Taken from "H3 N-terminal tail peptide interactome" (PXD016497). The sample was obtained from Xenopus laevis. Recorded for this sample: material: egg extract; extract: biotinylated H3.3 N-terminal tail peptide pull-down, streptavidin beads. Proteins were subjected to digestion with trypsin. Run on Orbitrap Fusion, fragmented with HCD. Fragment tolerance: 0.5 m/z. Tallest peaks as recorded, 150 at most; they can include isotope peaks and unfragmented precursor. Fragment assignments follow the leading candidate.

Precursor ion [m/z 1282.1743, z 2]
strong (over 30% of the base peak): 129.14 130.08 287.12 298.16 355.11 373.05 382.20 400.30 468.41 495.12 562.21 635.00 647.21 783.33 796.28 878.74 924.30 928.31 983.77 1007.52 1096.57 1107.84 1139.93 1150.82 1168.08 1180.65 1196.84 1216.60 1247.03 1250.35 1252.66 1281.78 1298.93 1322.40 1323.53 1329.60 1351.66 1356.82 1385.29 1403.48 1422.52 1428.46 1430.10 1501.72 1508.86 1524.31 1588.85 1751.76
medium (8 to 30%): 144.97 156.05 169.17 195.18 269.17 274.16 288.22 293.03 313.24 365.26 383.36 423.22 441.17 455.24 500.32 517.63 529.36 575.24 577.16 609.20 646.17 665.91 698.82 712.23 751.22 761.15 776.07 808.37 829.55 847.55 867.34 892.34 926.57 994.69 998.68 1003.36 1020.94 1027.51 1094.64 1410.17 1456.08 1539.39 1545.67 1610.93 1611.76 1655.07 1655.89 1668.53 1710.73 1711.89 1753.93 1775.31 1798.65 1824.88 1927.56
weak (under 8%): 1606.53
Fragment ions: b4+ (400.30); b4-H2O+ (382.20); y11+ (1180.65); y1-H2O+ (129.14); b3+ (287.12); y7+ (796.28); y4+ (495.12); b9-NH3+ or y8-NH3+ (892.34); y17+ (1753.93); y16+ or b17+ (1655.07); b3-H2O+ (269.17); y18+ (1824.88)
Leading candidate: QASLIPEAVFNAAASSPITTVNFSK (high)
Mods: none; Elemental formula: C115H183N29O37; Precursor mass error: +0.4 ppm; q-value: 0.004; Taxon: Xenopus laevis; Precursor neutral mass: 2562.334 Da